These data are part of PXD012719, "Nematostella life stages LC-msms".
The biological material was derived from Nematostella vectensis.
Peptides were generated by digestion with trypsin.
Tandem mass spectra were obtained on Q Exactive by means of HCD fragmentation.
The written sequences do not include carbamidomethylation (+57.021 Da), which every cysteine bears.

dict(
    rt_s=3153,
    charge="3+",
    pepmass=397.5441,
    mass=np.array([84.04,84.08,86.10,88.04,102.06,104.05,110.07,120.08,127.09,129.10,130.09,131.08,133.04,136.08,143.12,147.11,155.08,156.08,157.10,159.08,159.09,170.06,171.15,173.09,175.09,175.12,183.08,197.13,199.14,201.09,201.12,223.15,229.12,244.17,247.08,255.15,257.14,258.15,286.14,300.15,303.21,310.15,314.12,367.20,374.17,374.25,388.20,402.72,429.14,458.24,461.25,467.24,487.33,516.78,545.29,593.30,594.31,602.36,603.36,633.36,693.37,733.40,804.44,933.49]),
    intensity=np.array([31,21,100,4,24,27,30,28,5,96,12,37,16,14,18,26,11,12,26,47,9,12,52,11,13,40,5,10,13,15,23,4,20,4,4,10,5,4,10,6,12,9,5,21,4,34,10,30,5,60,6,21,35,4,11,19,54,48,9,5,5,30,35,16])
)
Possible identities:
1. TGVEAMDIAKR: 99%
Chemical formula: C49H87N15O17S
Monoisotopic mass: 1189.6125 Da
Error: -1.7 ppm
Share of listed intensity explained: 68%
Bond coverage: 10 of 10
Peak assignments: 86.10 [imm. L/I]; 129.10 [internal GV-CO]; 458.24 [y8-H2O++]; 602.36 [y5]; 159.08 [b2]; 175.12 [y1]; 131.08 [a2]; 804.44 [y7]; 487.33 [y4]; 374.25 [y3]; 84.04 [imm. E-H2O]; 733.40 [y6]; 402.72 [y7++]; 104.05 [imm. M]; 157.10 [internal GV]; 102.06 [imm. E]; 201.12 [internal VE-CO]; 84.08 [imm. K-NH3]; 467.24 [y8++]; 367.20 [y6++]; 229.12 [internal VE]; 933.49 [y8]; 201.09 [internal EA]; 303.21 [y2]; 173.09 [internal EA-CO]; 545.29 [y10++]; 286.14 [internal GVE]; 300.15 [internal VEA]; 183.08 [internal EA-H2O]; 258.15 [b3]; 247.08 [internal MD]; 88.04 [imm. D]; 516.78 [y9++]; 244.17 [y4++]